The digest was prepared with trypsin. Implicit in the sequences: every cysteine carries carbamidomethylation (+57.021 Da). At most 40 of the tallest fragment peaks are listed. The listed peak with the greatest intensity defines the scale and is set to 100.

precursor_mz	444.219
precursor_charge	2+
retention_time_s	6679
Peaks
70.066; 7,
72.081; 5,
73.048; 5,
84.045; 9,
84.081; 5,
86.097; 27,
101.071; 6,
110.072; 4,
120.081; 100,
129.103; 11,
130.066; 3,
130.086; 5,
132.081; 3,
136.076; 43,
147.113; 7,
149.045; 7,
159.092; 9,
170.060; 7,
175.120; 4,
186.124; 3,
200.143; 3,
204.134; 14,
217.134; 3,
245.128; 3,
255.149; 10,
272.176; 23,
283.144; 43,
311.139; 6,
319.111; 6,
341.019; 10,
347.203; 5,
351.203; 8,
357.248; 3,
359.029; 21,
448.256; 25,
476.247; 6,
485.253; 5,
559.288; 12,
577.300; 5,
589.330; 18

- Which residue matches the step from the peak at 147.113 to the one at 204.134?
  Measured gap 57.021 versus residue mass 57.021: a match to glycine (G).

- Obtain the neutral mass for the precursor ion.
  886.423 Da. Working: subtract the proton mass 1.00728 from the m/z, then multiply by 2.

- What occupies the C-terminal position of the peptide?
  K = lysine.

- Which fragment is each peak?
  - 147.113: y1 +K
- 204.134: y2 +G
- 351.203: y3 +F
- 448.256: y4 +P
- 577.300: y5 +E
- 311.139: b2 +FY
- 129.103: y1-H2O
- 130.086: y1-NH3
- 186.124: y2-H2O
- 559.288: y5-H2O
- 283.144: a2
- 217.134: internal PF-CO
- 245.128: internal PF
- 70.066: imm. P
- 84.045: imm. E-H2O
- 84.081: imm. K-NH3
- 120.081: imm. F
- 136.076: imm. Y

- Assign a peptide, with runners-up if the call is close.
  FYEPFGK
Conf.: very strong, 99%
Next best: none found

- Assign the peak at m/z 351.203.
  m/z 351.203 is y3: the last 3 residues (FGK), charge 1+.

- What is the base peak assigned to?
  The peak at m/z 120.081 belongs to imm. F, i.e. the immonium ion of phenylalanine.

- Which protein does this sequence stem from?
  Chaperone protein HtpG (htpG, P56116, Helicobacter pylori), residues 378 to 384.